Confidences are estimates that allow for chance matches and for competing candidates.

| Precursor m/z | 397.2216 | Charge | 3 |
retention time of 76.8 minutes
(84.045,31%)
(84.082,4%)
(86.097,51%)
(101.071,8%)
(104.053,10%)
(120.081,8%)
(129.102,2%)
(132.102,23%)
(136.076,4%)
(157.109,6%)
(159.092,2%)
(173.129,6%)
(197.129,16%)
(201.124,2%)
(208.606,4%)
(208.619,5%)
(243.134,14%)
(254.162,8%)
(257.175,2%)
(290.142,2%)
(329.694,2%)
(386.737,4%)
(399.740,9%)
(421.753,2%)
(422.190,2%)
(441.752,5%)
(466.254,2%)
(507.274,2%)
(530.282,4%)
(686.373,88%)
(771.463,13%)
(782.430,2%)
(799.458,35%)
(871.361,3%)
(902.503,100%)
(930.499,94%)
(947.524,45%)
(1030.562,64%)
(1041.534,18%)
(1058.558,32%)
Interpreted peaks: 132.102 -> y1 +L, 254.162 -> b2 +RP, 686.373 -> b5 +FER, 799.458 -> b6 +I, 930.499 -> b7 +M, 1058.558 -> b8 +Q, 243.134 -> y2-NH3, 782.430 -> b6-NH3, 1041.534 -> b8-NH3, 771.463 -> a6, 902.503 -> a7, 1030.562 -> a8, 84.045 -> Imm-E-H2O, 86.097 -> Imm-L/I, 101.071 -> Imm-Q, 104.053 -> Imm-M, 120.081 -> Imm-F
Putative peptide: RPFERIMQL (0.99)
Modifications: none
Precursor mass error: -0.7 ppm
Intensity explained: 82%
Backbone bonds with an ion: 5 of 8
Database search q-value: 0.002
From protein: Brefeldin A-inhibited guanine nucleotide-exchange protein 3 (ARFGEF3, Q5TH69)
Species: Homo sapiens
Observed mass: 1188.643 Da
Order taken from the database: R1-P2, F3-R5

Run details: Species sampled: Homo sapiens. Experimental condition: material: ovarian tumor tissue; clinical group: high-grade serous ovarian carcinoma; extract: MHC class I immunoprecipitated peptides (W6/32). Protease treatment was omitted before the peptides were measured. Acquisition instrument: Q Exactive HF.